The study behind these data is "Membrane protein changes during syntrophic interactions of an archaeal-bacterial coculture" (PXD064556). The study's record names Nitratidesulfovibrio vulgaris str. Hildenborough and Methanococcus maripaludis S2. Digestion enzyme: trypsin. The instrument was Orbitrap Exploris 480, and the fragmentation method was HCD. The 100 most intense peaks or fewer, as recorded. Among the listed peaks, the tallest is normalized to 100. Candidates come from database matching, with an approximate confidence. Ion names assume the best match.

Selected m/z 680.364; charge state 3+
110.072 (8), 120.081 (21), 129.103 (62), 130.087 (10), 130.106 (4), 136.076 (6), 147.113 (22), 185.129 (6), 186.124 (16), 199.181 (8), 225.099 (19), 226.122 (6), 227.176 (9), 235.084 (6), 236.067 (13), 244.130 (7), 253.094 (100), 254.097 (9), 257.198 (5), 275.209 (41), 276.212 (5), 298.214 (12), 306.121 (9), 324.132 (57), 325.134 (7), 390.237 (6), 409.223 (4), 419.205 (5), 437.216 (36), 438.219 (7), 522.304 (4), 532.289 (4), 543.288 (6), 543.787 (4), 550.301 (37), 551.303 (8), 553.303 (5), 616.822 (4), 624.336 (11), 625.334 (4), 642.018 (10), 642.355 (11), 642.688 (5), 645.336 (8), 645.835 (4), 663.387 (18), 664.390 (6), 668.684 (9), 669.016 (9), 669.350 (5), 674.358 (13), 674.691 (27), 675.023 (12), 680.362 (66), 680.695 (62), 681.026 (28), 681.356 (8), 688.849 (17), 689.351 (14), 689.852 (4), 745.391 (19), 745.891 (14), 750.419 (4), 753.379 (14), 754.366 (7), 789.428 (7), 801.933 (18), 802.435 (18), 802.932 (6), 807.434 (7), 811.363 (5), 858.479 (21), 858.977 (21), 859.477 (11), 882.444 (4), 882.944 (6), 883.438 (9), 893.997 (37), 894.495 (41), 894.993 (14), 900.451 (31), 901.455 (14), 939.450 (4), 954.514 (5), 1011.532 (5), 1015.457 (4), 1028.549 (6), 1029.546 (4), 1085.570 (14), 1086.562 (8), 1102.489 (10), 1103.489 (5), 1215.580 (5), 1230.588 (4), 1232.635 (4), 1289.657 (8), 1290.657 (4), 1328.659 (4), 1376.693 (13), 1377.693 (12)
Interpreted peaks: [(147.113, "y1 +K"), (275.209, "y2 +K"), (390.237, "y3 +D"), (553.303, "y4 +Y"), (624.336, "y5 +A"), (753.379, "y6 +E"), (900.451, "y7 +F"), (1028.549, "y8 +K"), (1085.570, "y9 +G"), (543.288, "y9++"), (1232.635, "y10 +F"), (616.822, "y10++"), (1289.657, "y11 +G"), (645.336, "y11++"), (1376.693, "y12 +S"), (688.849, "y12++"), (745.391, "y13++ +I"), (801.933, "y14++ +L"), (858.479, "y15++ +L"), (893.997, "y16++ +A"), (642.018, "y17+++ +H"), (253.094, "b2 +DH"), (324.132, "b3 +A"), (437.216, "b4 +L"), (550.301, "b5 +L"), (663.387, "b6 +I"), (750.419, "b7 +S"), (807.434, "b8 +G"), (954.514, "b9 +F"), (1011.532, "b10 +G"), (882.944, "b16++"), (129.103, "y1-H2O"), (130.087, "y1-NH3"), (257.198, "y2-H2O"), (882.444, "y7-H2O"), (235.084, "b2-H2O"), (306.121, "b3-H2O"), (419.205, "b4-H2O"), (532.289, "b5-H2O"), (789.428, "b8-H2O"), (225.099, "a2"), (409.223, "a4"), (522.304, "a5"), (674.358, "parent-H2O+++"), (674.691, "parent-NH3+++"), (680.362, "parent+++"), (185.129, "int. AL"), (186.124, "int. GK"), (199.181, "int. LL-CO"), (227.176, "int. LL"), (244.130, "int. DK"), (298.214, "int. ALL"), (110.072, "imm H"), (120.081, "imm F"), (136.076, "imm Y"), (130.106, "y1-H2O 13C"), (254.097, "b2 13C"), (276.212, "y2 13C"), (325.134, "b3 13C"), (438.219, "b4 13C"), (543.787, "y9++ 13C"), (551.303, "b5 13C"), (625.334, "y5 13C"), (642.355, "y17+++ 13C"), (642.688, "y17+++ 13C2"), (645.835, "y11++ 13C"), (664.390, "b6 13C"), (675.023, "parent-NH3+++ 13C"), (680.695, "parent+++ 13C"), (681.026, "parent+++ 13C2"), (681.356, "parent+++ 13C3"), (689.351, "y12++ 13C"), (689.852, "y12++ 13C2"), (745.891, "y13++ 13C"), (802.435, "y14++ 13C"), (802.932, "y14++ 13C2"), (858.977, "y15++ 13C"), (859.477, "y15++ 13C2"), (883.438, "b16++ 13C"), (894.495, "y16++ 13C"), (894.993, "y16++ 13C2"), (901.455, "y7 13C"), (1029.546, "y8 13C"), (1290.657, "y11 13C"), (1377.693, "y12 13C")]
Candidates, best first:
- DHALLISGFGKFEAYDKK (confidence 0.99)
Intensity explained: 93%
Bonds covered: 17 of 17
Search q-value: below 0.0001
Source protein: Integration host factor subunit alpha (hup-1, Q72F19)
Taxon: Nitratidesulfovibrio vulgaris
Precursor neutral mass: 2038.070 Da
Stretches of unproven order: none